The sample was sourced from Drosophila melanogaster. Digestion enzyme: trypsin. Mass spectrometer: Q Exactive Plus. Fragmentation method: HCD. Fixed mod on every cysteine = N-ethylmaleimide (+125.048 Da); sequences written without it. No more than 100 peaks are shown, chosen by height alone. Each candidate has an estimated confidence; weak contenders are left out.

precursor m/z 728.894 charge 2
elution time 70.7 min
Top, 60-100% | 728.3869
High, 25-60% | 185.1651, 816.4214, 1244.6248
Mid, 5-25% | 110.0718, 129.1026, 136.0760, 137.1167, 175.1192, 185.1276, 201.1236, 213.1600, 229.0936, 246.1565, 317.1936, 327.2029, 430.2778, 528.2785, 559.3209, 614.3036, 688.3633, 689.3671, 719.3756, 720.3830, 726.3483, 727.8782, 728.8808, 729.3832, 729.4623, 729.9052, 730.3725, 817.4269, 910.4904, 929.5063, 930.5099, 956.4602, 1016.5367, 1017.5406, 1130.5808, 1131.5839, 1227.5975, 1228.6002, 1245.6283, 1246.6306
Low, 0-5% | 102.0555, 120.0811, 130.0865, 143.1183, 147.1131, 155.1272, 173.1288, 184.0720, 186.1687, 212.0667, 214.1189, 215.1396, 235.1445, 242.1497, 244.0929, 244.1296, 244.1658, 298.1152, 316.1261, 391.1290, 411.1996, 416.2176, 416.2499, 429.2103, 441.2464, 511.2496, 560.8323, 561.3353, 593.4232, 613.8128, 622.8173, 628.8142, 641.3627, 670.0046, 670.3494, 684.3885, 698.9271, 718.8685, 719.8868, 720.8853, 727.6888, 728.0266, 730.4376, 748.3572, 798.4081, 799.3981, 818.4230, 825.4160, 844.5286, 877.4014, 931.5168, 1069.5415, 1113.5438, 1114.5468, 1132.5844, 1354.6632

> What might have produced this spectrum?
IVNNSLQEEIAAR
Assignment confidence: 99%

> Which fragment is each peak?
175.12	y1
246.16	y2
317.19	y3
430.28	y4
559.32	y5
688.36	y6
816.42	y7
929.51	y8
1016.54	y9
1130.58	y10
1244.62	y11
622.82	y11++
213.16	b2
327.20	b3
441.25	b4
528.28	b5
641.36	b6
670.35	y6-H2O
798.41	y7-H2O
799.40	y7-NH3
1227.60	y11-NH3
613.81	y11-H2O++
614.30	y11-NH3++
511.25	b5-NH3
185.17	a2
719.89	parent-H2O++
720.38	parent-NH3++
173.13	internal SL-CO
185.13	internal IA
201.12	internal SL
214.12	internal VN
229.09	internal NN
242.15	internal LQ
298.12	internal NNS-H2O
316.13	internal NNS
429.21	internal NNSL
102.06	imm E
186.17	a2 13C
689.37	y6 13C
720.89	parent-NH3++ 13C
817.43	y7 13C
818.42	y7 13C2
930.51	y8 13C
931.52	y8 13C2
1017.54	y9 13C
1131.58	y10 13C
1132.58	y10 13C2
1228.60	y11-NH3 13C
1245.63	y11 13C
1246.63	y11 13C2